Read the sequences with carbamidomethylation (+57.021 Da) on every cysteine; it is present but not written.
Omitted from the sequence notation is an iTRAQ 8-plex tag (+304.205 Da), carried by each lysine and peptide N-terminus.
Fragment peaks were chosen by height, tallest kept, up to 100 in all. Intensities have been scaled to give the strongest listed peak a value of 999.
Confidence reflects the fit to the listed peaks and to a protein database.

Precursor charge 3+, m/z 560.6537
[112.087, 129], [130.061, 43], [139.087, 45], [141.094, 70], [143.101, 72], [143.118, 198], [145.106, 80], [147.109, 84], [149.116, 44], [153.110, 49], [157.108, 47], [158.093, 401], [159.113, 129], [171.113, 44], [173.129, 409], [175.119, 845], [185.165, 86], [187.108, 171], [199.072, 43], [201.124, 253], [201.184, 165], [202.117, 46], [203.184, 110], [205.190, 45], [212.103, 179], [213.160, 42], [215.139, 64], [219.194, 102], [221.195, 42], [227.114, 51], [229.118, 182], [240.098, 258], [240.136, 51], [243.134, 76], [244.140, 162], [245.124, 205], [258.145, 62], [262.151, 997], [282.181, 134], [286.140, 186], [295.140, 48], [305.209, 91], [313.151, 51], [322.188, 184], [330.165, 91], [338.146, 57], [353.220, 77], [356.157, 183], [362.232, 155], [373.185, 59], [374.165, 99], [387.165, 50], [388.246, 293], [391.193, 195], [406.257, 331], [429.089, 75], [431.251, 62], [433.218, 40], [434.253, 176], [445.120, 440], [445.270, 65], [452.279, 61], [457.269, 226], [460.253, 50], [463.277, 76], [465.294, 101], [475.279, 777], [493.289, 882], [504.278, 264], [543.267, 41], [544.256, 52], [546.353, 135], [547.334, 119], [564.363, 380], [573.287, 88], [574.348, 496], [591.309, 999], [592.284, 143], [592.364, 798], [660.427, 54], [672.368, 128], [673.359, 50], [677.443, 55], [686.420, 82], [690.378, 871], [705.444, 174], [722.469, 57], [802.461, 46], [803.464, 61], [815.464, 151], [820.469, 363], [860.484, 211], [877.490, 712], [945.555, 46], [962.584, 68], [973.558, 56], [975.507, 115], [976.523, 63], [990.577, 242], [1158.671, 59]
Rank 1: TSVLDGIVSIESR
Chance of being right: 99%
Precursor error: -0.9 ppm | Explained intensity: 72% | Precursor neutral mass: 1678.939 Da
Peak identities: {"175.12": "y1", "262.15": "y2", "391.19": "y3", "504.28": "y4", "591.31": "y5", "690.38": "y6", "803.46": "y7", "860.48": "y8", "975.51": "y9", "406.26": "b1", "493.29": "b2", "592.36": "b3", "705.44": "b4", "820.47": "b5", "877.49": "b6", "990.58": "b7", "157.11": "y1-18", "158.09": "y1-17", "244.14": "y2-18", "245.12": "y2-17", "373.19": "y3-18", "374.17": "y3-17", "672.37": "y6-18", "475.28": "b2-18", "574.35": "b3-18", "802.46": "b5-18", "1158.67": "b9-18", "465.29": "a2", "564.36": "a3", "677.44": "a4", "962.58": "a7", "143.12": "int. GI-28", "159.11": "int. SV-28", "171.11": "int. GI", "173.13": "int. SI-28", "185.17": "int. VL-28", "187.11": "int. SV", "201.12": "int. SI", "213.16": "int. VL", "215.14": "int. IE-28", "229.12": "int. LD", "243.13": "int. IE", "286.14": "int. LDG", "330.17": "int. SIE", "112.09": "Imm-R-17", "305.21": "whole tag", "976.52": "y9 13C"}

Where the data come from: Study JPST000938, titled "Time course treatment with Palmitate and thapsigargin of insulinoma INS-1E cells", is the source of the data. Taxon: Rattus rattus. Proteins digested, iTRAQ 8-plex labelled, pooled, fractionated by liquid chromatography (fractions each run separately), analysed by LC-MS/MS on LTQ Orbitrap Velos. Protease: trypsin. Note that the data were acquired on LTQ Orbitrap Velos with HCD fragmentation.